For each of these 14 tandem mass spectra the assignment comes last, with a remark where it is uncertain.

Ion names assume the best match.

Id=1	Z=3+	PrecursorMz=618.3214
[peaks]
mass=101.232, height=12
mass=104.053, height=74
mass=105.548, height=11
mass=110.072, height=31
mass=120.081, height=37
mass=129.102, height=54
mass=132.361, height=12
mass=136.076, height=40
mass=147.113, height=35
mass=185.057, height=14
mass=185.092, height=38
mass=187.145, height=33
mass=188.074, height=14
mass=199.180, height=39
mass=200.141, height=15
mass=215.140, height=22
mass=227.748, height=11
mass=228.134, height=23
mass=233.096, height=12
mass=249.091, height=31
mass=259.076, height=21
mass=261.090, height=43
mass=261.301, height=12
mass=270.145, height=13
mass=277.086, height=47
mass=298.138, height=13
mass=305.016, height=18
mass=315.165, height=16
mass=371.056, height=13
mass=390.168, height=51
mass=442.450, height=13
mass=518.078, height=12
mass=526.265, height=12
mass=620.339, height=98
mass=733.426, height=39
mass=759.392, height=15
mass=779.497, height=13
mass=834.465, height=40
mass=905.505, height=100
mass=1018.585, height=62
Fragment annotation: 147.113 [y(1)], 620.339 [y(5)], 733.426 [y(6)], 834.465 [y(7)], 905.505 [y(8)], 1018.585 [y(9)], 277.086 [b(2)], 390.168 [b(3)], 129.102 [y(1)-18], 259.076 [b(2)-18], 249.091 [a(2)], 187.145 [internal-TL-28], 200.141 [internal-LN-28], 215.140 [internal-TL], 228.134 [internal-LN], 315.165 [internal-LNS], 104.053 [M immonium]
Candidates:
1. M[Oxidation]EILNSMLATLSE[Methyl]SRK (55%)
2. M[Oxidation]EILNSMLATLSESR[Methyl]K (30%)
Localization is not certain.
Source protein: Polyribonucleotide nucleotidyltransferase (pnp, P50849)

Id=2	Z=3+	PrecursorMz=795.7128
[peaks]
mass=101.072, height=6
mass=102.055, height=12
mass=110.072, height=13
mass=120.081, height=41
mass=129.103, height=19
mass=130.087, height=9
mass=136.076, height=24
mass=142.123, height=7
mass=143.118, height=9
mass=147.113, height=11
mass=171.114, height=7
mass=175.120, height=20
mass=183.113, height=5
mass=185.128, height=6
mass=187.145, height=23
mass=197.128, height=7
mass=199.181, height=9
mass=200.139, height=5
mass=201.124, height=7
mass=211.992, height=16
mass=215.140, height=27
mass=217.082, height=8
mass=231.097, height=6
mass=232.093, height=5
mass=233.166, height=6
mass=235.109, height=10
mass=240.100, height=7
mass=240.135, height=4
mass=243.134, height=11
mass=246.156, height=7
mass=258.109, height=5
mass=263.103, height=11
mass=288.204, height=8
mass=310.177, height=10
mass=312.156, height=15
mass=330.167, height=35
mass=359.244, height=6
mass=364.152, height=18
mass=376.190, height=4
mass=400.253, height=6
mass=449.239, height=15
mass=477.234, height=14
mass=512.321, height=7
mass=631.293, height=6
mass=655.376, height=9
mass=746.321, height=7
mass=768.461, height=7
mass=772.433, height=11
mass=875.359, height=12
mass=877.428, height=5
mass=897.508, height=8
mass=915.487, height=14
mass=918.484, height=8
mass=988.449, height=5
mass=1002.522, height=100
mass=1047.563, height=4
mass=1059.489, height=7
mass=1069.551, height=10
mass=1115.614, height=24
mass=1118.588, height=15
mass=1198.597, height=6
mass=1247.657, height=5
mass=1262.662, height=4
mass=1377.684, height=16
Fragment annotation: 147.113 [y(1)], 310.177 [y(2)], 631.293 [y(4)], 746.321 [y(5)], 875.359 [y(6)], 988.449 [y(7)], 1059.489 [y(8)], 512.321 [b(4)], 655.376 [b(5)], 768.461 [b(6)], 897.508 [b(7)], 1069.551 [b(9)], 1198.597 [b(10)], 129.103 [y(1)-18], 130.087 [y(1)-17], 102.055 [a(1)], 101.072 [Q immonium], 120.081 [F immonium], 136.076 [Y immonium]
Candidates:
1. ERLIE[+14.0157]LEGDEQALEDC[+71.0371]FYK (35%)

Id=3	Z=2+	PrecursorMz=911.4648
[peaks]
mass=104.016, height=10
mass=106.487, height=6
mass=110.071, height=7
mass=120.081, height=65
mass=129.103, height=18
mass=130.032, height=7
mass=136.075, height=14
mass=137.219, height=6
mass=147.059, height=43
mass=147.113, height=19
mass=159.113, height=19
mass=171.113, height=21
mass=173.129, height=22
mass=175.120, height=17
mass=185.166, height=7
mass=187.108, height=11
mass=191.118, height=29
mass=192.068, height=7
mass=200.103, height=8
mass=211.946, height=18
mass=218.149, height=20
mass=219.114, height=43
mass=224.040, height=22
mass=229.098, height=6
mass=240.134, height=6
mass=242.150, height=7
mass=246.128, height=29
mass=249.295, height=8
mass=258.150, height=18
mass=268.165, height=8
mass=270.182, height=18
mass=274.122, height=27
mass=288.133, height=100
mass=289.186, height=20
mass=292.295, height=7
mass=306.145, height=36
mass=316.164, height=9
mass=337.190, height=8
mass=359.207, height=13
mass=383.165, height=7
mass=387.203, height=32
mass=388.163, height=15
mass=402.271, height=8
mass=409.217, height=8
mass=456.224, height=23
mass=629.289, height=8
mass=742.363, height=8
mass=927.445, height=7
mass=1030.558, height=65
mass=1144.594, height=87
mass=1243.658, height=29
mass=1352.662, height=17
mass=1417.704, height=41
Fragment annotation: 147.113 [y(1)], 218.149 [y(2)], 289.186 [y(3)], 402.271 [y(4)], 1030.558 [y(9)], 1144.594 [y(10)], 1243.658 [y(11)], 1417.704 [y(12)], 219.114 [b(2)], 306.145 [b(3)], 129.103 [y(1)-18], 288.133 [b(3)-18], 387.203 [b(4)-18], 191.118 [a(2)], 159.113 [internal-SV-28], 187.108 [internal-SV], 246.128 [internal-VC[+71.0371]-28], 274.122 [internal-VC[+71.0371]], 388.163 [internal-C[+71.0371]VN], 629.289 [internal-PTW[+15.9949]VE], 120.081 [F immonium]
Candidates:
1. FASVC[+71.0371]VNPTW[+15.9949]VELAAK (30%)
2. FASVC[+71.0371]VNP[+15.9949]TWVELAAK (5%)
Localization is not certain.

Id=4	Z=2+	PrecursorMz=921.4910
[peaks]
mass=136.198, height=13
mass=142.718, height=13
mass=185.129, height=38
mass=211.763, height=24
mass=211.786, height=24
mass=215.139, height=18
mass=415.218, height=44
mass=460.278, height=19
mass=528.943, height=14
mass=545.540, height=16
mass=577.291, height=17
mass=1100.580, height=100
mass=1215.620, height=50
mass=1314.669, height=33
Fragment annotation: 460.278 [y(4)], 1100.580 [y(10)], 1215.620 [y(11)], 1314.669 [y(12)], 185.129 [b(2)], 415.218 [b(4)], 215.139 [internal-TL]
Candidates:
1. LAETLVDPETGE[Methyl]ILAEK (20%)
2. LAETLVDPE[Methyl]TGEILAEK (20%)
Localization is not certain.

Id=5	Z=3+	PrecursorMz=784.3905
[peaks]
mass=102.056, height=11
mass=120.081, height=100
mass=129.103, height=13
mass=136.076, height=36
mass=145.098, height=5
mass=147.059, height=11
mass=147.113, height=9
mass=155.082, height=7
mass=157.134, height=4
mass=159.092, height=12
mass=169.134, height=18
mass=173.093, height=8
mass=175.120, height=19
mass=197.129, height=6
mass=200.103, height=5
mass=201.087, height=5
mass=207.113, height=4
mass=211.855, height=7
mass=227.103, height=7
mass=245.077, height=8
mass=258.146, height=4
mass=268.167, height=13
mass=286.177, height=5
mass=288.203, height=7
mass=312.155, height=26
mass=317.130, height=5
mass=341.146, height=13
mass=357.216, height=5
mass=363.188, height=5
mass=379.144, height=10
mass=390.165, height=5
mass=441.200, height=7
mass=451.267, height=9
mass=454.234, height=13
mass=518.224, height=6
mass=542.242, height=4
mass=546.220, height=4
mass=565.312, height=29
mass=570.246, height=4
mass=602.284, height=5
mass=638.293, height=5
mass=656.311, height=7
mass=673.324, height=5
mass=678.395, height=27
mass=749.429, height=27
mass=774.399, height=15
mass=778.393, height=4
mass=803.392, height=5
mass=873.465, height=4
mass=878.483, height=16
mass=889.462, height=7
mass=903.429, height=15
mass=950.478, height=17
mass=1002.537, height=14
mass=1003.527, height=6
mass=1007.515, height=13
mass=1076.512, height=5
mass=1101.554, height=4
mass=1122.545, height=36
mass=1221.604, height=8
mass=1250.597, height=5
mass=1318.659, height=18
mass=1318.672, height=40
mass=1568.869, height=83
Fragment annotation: no ion series assigned
Candidates: not identified

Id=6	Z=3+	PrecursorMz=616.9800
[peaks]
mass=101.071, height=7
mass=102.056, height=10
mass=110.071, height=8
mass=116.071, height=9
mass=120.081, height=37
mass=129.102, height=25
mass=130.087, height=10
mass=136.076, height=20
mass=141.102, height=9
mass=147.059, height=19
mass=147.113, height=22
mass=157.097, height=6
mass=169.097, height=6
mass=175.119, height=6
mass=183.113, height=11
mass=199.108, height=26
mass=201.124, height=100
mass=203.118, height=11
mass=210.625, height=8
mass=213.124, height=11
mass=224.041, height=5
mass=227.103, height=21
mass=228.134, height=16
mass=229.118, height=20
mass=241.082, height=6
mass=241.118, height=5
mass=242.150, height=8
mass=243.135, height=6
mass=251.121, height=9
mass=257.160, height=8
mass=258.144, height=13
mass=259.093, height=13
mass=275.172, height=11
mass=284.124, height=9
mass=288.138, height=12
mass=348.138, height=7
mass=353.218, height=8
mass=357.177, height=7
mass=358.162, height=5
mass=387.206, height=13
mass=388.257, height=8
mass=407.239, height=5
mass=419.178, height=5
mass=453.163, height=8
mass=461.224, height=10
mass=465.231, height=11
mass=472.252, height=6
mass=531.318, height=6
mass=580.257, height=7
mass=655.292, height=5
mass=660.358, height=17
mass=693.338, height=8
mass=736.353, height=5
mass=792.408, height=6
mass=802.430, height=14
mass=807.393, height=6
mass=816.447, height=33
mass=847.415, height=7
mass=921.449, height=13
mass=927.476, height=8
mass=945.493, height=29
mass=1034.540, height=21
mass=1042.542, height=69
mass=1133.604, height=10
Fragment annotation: 147.113 [y(1)], 275.172 [y(2)], 388.257 [y(3)], 531.318 [y(4)], 660.358 [y(5)], 816.447 [y(7)], 945.493 [y(8)], 1042.542 [y(9)], 453.163 [b(3)], 736.353 [b(6)], 807.393 [b(7)], 129.102 [y(1)-18], 130.087 [y(1)-17], 257.160 [y(2)-18], 258.144 [y(2)-17], 927.476 [y(8)-18], 251.121 [a(2)], 242.150 [internal-VAA], 284.124 [internal-PEG], 387.206 [internal-C[+71.0371]LV], 419.178 [internal-MC[+71.0371]L], 655.292 [internal-PEGVEE[+14.0157]], 101.071 [Q immonium], 102.056 [E immonium], 120.081 [F immonium]
Candidates:
1. FMC[+71.0371]LVAAPEGVEE[+14.0157]LQK (35%)

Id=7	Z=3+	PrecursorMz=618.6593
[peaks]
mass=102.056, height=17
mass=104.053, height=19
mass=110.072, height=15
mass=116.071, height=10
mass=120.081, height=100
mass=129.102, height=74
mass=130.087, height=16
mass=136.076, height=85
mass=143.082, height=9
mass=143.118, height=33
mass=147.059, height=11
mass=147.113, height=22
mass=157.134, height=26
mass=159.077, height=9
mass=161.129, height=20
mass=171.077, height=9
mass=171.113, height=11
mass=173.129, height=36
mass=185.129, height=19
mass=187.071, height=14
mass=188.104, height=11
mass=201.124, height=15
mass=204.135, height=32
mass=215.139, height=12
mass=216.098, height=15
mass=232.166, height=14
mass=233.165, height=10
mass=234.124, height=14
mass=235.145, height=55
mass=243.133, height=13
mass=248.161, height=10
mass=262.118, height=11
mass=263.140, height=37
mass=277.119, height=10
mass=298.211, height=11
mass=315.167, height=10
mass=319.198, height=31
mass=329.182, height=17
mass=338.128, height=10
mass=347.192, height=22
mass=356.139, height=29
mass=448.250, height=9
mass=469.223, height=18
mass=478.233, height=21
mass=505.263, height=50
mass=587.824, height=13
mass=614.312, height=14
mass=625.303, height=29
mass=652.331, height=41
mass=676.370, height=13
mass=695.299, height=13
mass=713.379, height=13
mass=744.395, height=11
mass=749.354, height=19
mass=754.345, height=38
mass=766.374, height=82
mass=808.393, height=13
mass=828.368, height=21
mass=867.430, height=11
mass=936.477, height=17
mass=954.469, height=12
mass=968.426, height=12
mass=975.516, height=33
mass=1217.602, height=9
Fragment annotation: no ion series assigned
Candidates: no peptide assigned

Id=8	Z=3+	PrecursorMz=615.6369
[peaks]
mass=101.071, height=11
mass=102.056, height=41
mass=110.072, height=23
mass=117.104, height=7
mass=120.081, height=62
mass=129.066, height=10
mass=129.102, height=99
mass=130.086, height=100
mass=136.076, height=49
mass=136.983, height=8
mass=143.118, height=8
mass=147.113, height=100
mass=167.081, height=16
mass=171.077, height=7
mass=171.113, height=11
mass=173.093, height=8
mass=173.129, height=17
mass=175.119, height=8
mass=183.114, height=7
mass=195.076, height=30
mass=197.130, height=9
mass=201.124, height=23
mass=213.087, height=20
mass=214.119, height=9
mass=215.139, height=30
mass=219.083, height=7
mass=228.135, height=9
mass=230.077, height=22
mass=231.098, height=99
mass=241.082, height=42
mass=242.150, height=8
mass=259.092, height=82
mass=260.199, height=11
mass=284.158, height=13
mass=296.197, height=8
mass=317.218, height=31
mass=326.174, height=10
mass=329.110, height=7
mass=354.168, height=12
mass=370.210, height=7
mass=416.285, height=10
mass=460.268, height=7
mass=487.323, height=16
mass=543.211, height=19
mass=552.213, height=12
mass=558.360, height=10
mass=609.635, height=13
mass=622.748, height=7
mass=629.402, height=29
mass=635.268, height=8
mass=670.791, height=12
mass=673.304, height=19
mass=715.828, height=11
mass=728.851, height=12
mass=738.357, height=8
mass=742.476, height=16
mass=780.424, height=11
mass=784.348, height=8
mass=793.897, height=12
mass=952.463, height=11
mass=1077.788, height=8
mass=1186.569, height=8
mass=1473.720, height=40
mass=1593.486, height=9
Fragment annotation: 147.113 [y(1)], 260.199 [y(2)], 317.218 [y(3)], 416.285 [y(4)], 487.323 [y(5)], 558.360 [y(6)], 629.402 [y(7)], 742.476 [y(8)], 952.463 [y(10)], 1186.569 [y(12)], 1473.720 [y(15)], 793.897 [y(16)(2+)], 259.092 [b(2)], 129.102 [y(1)-18], 130.086 [y(1)-17], 728.851 [y(15)-17(2+)], 241.082 [b(2)-18], 354.168 [b(3)-18], 102.056 [a(1)], 231.098 [a(2)], 609.635 [parent-18(3+)], 101.071 [internal-AG-28], 129.066 [internal-AG], 143.118 [internal-AV-28], 171.113 [internal-AV], 173.129 [internal-IS-28], 183.114 [internal-IS-18], 201.124 [internal-IS], 214.119 [internal-AAA], 228.135 [internal-AVG], 242.150 [internal-AAV], 136.076 [Y immonium]
Candidates:
1. EEISTVYAGDIAAAVGLK and a calcium ion in place of two protons (+37.947 Da), position not fixed by the fragments (90%)
Source protein: Elongation factor G (fusA, P80868)

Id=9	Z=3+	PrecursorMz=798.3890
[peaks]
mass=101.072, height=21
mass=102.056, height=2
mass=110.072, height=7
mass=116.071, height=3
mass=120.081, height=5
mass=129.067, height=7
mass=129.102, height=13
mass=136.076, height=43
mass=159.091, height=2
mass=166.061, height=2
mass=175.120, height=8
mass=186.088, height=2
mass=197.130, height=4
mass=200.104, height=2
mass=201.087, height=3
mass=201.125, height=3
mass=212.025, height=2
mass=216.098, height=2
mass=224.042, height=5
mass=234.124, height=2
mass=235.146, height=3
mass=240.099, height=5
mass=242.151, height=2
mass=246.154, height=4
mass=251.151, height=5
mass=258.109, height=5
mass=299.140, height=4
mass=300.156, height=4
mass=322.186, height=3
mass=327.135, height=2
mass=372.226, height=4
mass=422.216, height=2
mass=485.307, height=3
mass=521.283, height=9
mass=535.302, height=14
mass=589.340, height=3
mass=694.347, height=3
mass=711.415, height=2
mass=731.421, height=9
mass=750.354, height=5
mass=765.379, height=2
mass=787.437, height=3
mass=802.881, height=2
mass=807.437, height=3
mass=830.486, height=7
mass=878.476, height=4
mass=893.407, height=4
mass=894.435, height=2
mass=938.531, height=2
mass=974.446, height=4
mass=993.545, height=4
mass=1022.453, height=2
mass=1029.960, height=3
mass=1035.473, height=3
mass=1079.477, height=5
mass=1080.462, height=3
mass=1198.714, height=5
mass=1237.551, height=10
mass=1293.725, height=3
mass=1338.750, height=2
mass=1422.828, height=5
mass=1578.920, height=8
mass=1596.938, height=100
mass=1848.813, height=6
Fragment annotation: 175.120 [y(1)], 246.154 [y(2)], 521.283 [y(4)], 750.354 [y(6)], 893.407 [y(7)], 1022.453 [y(8)], 1079.477 [y(9)], 1237.551 [y(11)], 251.151 [b(2)], 322.186 [b(3)], 535.302 [b(5)], 731.421 [b(7)], 830.486 [b(8)], 993.545 [b(9)], 216.098 [internal-GTG], 422.216 [internal-HANV], 101.072 [Q immonium], 102.056 [E immonium], 110.072 [H immonium], 120.081 [F immonium], 136.076 [Y immonium]
Candidates:
1. IHANVPVVYYGTGEE[Methyl]NDFQAR (85%)
Modified residues: methylation on E15; Elemental formula: C107H157N29O34; Source protein: UDP-N-acetylmuramate--L-alanine ligase (murC, P40778)

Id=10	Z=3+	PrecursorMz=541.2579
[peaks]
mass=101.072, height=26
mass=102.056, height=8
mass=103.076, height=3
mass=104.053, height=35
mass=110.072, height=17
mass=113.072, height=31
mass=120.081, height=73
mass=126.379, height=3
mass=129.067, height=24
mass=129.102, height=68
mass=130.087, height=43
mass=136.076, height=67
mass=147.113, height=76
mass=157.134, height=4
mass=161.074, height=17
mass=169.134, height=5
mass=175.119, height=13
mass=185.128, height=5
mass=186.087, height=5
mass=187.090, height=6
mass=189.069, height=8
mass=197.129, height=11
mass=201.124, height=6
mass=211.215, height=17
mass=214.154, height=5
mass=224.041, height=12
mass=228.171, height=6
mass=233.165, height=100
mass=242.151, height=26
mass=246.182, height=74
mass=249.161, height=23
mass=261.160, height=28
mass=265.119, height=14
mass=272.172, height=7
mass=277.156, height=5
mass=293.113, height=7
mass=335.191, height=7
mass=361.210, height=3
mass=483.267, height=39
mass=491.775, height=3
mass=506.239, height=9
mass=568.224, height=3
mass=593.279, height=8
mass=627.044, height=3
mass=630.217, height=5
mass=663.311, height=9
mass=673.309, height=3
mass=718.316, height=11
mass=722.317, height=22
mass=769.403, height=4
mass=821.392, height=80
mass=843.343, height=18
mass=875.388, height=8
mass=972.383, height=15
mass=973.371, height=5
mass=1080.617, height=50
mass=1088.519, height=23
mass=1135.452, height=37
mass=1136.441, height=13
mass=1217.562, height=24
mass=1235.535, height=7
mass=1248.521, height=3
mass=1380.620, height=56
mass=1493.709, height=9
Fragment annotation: 147.113 [y(1)], 246.182 [y(2)], 361.210 [y(3)], 663.311 [y(6)], 875.388 [y(8)], 1088.519 [y(10)], 1217.562 [y(11)], 1380.620 [y(12)], 1493.709 [y(13)], 129.067 [b(2)], 242.151 [b(3)], 129.102 [y(1)-18], 130.087 [y(1)-17], 228.171 [y(2)-18], 101.072 [a(2)], 214.154 [a(3)], 506.239 [internal-YEGR], 630.217 [internal-PN[Deamidated]GMND], 102.056 [E immonium], 104.053 [M immonium], 136.076 [Y immonium]
Candidates:
1. GAIYEGRPN[Deamidated]GMNDVK (95%)
Modified residues: deamidation on N9; Elemental formula: C68H108N20O24S; Source protein: Bifunctional malic/malolactic enzyme (ytsJ, O34962)

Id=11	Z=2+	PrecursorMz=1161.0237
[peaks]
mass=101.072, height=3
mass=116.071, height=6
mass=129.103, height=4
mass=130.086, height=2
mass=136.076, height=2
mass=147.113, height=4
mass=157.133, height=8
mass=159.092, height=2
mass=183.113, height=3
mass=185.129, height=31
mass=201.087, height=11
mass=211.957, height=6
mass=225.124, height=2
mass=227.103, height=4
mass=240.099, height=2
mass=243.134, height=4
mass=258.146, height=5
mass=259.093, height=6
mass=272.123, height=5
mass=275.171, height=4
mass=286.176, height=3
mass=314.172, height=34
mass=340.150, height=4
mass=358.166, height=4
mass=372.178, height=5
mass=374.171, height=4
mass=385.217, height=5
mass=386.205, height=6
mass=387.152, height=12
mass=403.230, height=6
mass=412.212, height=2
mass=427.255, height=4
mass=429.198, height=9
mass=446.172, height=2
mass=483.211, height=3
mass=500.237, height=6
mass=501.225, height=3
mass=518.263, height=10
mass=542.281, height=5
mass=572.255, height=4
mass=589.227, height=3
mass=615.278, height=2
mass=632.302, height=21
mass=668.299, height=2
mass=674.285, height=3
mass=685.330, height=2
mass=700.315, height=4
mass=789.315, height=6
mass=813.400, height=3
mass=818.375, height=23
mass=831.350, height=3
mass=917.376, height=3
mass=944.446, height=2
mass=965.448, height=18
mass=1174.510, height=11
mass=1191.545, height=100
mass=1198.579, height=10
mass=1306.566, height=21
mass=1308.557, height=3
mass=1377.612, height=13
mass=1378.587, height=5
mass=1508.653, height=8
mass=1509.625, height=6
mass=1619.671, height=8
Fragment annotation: 147.113 [y(1)], 275.171 [y(2)], 403.230 [y(3)], 518.263 [y(4)], 632.302 [y(5)], 818.375 [y(6)], 965.448 [y(7)], 1191.545 [y(9)], 1306.566 [y(10)], 1377.612 [y(11)], 1508.653 [y(12)], 185.129 [b(2)], 314.172 [b(3)], 427.255 [b(4)], 542.281 [b(5)], 813.400 [b(7)], 944.446 [b(8)], 129.103 [y(1)-18], 130.086 [y(1)-17], 258.146 [y(2)-17], 385.217 [y(3)-18], 386.205 [y(3)-17], 501.225 [y(4)-17], 615.278 [y(5)-17], 1174.510 [y(9)-17], 1619.671 [y(13)-17], 157.133 [a(2)], 286.176 [a(3)], 201.087 [internal-AE], 225.124 [internal-EL-18], 227.103 [internal-PE], 243.134 [internal-EL], 259.093 [internal-DE[Methyl]], 272.123 [internal-E[Methyl]Q], 372.178 [internal-LDE[Methyl]], 374.171 [internal-PEF], 387.152 [internal-DE[Methyl]Q], 429.198 [internal-AELD], 446.172 [internal-QMAD], 500.237 [internal-LDE[Methyl]Q], 101.072 [Q immonium], 159.092 [W immonium]
Candidates:
1. IAELDE[Methyl]QMADPEFWNDQQK (90%)
Modified residues: methylation on E6; Elemental formula: C101H149N25O36S; Source protein: Peptide chain release factor 2 (prfB, P28367)

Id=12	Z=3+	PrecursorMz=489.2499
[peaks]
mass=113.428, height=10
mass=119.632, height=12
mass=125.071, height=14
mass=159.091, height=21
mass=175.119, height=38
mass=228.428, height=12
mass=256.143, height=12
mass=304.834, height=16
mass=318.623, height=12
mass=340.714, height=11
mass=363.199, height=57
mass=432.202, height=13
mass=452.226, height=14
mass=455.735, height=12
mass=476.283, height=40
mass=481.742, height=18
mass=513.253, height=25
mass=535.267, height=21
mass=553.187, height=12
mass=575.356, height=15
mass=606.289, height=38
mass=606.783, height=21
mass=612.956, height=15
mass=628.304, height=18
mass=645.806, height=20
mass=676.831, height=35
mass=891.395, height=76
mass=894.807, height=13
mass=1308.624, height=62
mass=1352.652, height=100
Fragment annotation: 175.119 [y(1)], 363.199 [y(3)], 476.283 [y(4)], 575.356 [y(5)], 535.267 [y(9)(2+)], 628.304 [y(10)(2+)], 1352.652 [y(11)], 676.831 [y(11)(2+)], 891.395 [b(7)], 159.091 [W immonium]
Candidates:
1. IPWDVLEVISTR and a calcium ion in place of two protons (+37.947 Da), position not fixed by the fragments (90%)
Source protein: GMP synthase [glutamine-hydrolyzing] (guaA, P29727)

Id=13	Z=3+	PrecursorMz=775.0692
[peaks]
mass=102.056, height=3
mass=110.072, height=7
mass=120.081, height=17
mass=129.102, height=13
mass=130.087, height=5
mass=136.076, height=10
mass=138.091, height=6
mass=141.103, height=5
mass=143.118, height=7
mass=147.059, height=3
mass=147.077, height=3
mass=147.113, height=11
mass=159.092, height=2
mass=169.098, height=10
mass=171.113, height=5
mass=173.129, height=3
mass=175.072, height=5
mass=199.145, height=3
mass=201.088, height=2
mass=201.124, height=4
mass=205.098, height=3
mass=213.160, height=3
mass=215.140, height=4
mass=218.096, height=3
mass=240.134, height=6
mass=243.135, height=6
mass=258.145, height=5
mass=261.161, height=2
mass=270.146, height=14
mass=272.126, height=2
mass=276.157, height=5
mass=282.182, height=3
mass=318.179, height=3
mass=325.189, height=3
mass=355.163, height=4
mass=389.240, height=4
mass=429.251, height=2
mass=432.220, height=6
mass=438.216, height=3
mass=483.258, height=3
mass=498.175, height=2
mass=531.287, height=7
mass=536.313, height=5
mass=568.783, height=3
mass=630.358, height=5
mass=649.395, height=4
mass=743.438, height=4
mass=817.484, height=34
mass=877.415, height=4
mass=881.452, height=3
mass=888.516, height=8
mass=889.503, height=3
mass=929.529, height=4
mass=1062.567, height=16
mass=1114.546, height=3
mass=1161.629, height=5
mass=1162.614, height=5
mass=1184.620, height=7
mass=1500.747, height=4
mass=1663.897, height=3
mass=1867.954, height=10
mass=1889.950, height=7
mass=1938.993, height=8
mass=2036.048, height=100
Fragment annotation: 147.113 [y(1)], 276.157 [y(2)], 389.240 [y(3)], 536.313 [y(4)], 649.395 [y(5)], 817.484 [y(7)], 888.516 [y(8)], 1062.567 [y(9)], 1161.629 [y(10)], 1867.954 [y(17)], 1938.993 [y(18)], 2036.048 [y(19)], 175.072 [b(2)], 129.102 [y(1)-18], 130.087 [y(1)-17], 258.145 [y(2)-18], 1663.897 [y(15)-18], 270.146 [b(3)-18], 147.077 [a(2)], 141.103 [internal-PA-28], 143.118 [internal-AV-28], 169.098 [internal-PA], 171.113 [internal-AV], 173.129 [internal-SI-28], 199.145 [internal-VV], 201.124 [internal-SI], 215.140 [internal-LE-28], 240.134 [internal-PAA], 243.135 [internal-LE], 261.161 [internal-LF], 282.182 [internal-IPA], 355.163 [internal-PAAD], 429.251 [internal-PALF], 483.258 [internal-PAADK], 102.056 [E immonium], 120.081 [F immonium]
Candidates:
1. SSIPAADKAEAVVC[Propionamide]APALFLEK + a sodium ion in place of a proton (+21.982 Da) (site open) (40%)

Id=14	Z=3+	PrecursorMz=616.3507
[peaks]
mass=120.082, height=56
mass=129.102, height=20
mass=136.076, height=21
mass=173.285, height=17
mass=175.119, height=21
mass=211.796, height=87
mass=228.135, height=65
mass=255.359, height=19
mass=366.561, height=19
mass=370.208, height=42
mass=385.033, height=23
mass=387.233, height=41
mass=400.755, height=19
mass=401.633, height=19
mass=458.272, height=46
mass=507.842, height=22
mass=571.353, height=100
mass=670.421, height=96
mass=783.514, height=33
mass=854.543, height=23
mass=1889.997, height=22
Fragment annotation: 387.233 [y(3)], 458.272 [y(4)], 571.353 [y(5)], 670.421 [y(6)], 783.514 [y(7)], 854.543 [y(8)], 228.135 [b(2)], 370.208 [y(3)-17]
Candidates:
1. INPESPNIQAIVIAPTR[Methyl] (30%)

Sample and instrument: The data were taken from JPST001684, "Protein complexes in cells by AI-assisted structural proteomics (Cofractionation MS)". Sample from Bacillus subtilis subsp. subtilis str. 168. Digested with trypsin. The instrument in this experiment was Q Exactive.